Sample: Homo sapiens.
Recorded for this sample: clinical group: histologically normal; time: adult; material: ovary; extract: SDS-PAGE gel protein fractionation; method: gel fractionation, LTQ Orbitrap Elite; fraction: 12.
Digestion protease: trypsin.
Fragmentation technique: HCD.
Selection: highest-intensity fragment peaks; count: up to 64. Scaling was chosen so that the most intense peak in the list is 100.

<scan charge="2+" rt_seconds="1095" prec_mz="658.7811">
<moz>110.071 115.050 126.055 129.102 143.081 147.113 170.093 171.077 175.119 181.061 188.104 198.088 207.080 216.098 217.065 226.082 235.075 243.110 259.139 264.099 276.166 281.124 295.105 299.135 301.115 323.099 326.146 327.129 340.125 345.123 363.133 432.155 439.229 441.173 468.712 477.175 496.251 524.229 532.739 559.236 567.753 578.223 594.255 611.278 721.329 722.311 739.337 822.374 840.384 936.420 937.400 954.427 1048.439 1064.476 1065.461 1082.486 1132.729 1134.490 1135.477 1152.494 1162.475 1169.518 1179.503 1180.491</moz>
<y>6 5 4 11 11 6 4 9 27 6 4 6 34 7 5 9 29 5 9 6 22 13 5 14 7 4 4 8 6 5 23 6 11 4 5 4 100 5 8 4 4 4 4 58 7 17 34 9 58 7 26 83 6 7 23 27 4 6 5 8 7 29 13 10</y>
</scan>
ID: M(ox)SQNTQDGYTR
Reliability: firm, 99%
PTMs: oxidation on M1 | Theoretical neutral mass: 1315.5463 Da | Error: +1.0 ppm | Share of listed intensity explained: 80% | Bonds covered: 10 of 10 | Source protein: Nuclear RNA export factor 2 (NXF2, Q9GZY0) | Taxon: Homo sapiens | Measured neutral mass: 1315.548 Da | Residues the ladder does not order: none
Matched peaks: {"y1+ +R": 175.119, "y2+ +T": 276.166, "y3+ +Y": 439.229, "y4+ +G": 496.251, "y5+ +D": 611.278, "y6+ +Q": 739.337, "y7+ +T": 840.384, "y8+ +N": 954.427, "y9+ +Q": 1082.486, "y10+ +S": 1169.518, "b2+ +M(ox)S": 235.075, "b3+ +Q": 363.133, "b4+ +N": 477.175, "b5+ +T": 578.223, "y2-NH3+": 259.139, "y5-NH3+": 594.255, "y6-H2O+": 721.329, "y6-NH3+": 722.311, "y7-H2O+": 822.374, "y8-H2O+": 936.420, "y8-NH3+": 937.400, "y8-H2O++": 468.712, "y9-H2O+": 1064.476, "y9-NH3+": 1065.461, "y9-H2O++": 532.739, "y10-NH3+": 1152.494, "b2-CH4SO+": 171.077, "b2-H2O+": 217.065, "b3-CH4SO+": 299.135, "b3-H2O+": 345.123, "a2+": 207.080, "internal SQ-CO": 188.104, "internal SQ-H2O": 198.088, "internal SQ": 216.098, "internal QN": 243.110, "internal QDG": 301.115}